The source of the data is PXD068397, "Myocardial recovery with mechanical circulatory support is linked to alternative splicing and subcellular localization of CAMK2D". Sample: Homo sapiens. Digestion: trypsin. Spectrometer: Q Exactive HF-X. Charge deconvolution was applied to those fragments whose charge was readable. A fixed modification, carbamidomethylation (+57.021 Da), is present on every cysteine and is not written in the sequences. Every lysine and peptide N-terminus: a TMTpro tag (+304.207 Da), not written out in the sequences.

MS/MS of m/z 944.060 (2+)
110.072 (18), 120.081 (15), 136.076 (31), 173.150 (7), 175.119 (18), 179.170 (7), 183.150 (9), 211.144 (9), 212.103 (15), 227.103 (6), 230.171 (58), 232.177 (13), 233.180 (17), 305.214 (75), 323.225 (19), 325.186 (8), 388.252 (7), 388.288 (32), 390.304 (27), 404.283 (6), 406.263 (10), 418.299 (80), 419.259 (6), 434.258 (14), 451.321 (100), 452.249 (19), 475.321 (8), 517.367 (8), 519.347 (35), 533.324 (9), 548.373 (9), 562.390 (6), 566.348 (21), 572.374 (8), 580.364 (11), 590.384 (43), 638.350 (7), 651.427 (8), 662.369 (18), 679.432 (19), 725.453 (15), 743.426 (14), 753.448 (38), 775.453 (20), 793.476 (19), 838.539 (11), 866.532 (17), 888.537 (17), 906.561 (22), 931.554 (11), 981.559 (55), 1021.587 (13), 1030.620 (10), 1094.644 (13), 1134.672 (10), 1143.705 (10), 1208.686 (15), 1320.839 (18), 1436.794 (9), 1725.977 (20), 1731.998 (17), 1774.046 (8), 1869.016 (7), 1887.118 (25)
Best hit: LTAYLDLNLDK
Conf.: confident, 99%
Formula: C74[13C]14H145N15[15N]4O25
Theoretical neutral mass: 1886.1010 Da
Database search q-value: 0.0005
Species: Homo sapiens
Fragment ions:
- 136.076: imm. Y
- 305.214: cleaved tag
- 390.304: a1
- 418.299: b1
- 451.321: y1
- 519.347: b2
- 562.390: a3
- 566.348: y2
- 572.374: b3-H2O
- 590.384: b3
- 679.432: y3
- 725.453: a4
- 753.448: b4
- 793.476: y4
- 838.539: a5
- 866.532: b5
- 906.561: y5
- 981.559: b6
- 1021.587: y6
- 1094.644: b7
- 1134.672: y7
- 1208.686: b8
- 1436.794: b10
- 1887.118: precursor